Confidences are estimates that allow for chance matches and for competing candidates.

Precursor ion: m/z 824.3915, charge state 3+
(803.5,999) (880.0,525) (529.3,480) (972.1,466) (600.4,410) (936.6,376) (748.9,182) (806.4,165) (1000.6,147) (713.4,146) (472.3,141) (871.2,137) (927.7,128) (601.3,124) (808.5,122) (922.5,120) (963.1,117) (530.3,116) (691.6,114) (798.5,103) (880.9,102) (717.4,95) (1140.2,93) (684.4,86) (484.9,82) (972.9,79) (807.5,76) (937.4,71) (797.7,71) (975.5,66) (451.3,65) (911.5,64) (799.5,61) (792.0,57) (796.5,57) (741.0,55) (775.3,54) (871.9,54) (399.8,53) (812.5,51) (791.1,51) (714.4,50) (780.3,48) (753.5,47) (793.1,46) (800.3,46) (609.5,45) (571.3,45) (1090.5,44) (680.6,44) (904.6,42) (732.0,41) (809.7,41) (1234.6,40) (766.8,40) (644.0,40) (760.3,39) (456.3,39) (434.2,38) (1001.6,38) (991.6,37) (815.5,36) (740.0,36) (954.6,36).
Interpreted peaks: 880.0 = b12^2+, 529.3 = y5, 972.1 = b14^2+, 600.4 = y6, 936.6 = b13^2+, 748.9 = b10^2+, 1000.6 = b15^2+, 713.4 = y7, 472.3 = y4, 927.7 = b13-H2O^2+, 601.3 = y6 iso1, 963.1 = b14-H2O^2+, 530.3 = y5 iso1, 691.6 = b9^2+, 798.5 = b4, 1140.2 = b18-H2O^2+, 684.4 = b3, 484.9 = b6^2+, 975.5 = y9, 911.5 = b5, 799.5 = b4 iso1, 399.8 = b4^2+, 714.4 = y7 iso1, 571.3 = b2, 1090.5 = y10, 1234.6 = b8, 456.3 = b5^2+, 434.2 = b1
Hits:
#1 [TMTpro]-EHINLGC[Trioxidation]DM[Oxidation]DFDIAGPSIR [good]
PTMs: a TMTpro tag on the N-terminus, trioxidation on C7 and oxidation on M9 | Formula: C97[13C]7H164N26[15N]2O37S2 | Calculated mass: 2470.1429 Da | Bond coverage: 13 of 18 | From protein: Non-selective voltage-gated ion channel VDAC1 (VDAC1, P21796) | Organism: Homo sapiens | Neutral mass: 2470.153 Da | Residues whose order the peaks leave open: C7-D8, F11-D12, P16-R19

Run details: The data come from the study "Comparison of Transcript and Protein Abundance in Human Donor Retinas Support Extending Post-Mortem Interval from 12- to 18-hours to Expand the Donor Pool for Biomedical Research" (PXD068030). The sample is from Homo sapiens. Protease used: trypsin. Fragmentation: CID; instrument: Orbitrap Eclipse. Low-resolution MS/MS; allow 0.5 m/z on fragment masses.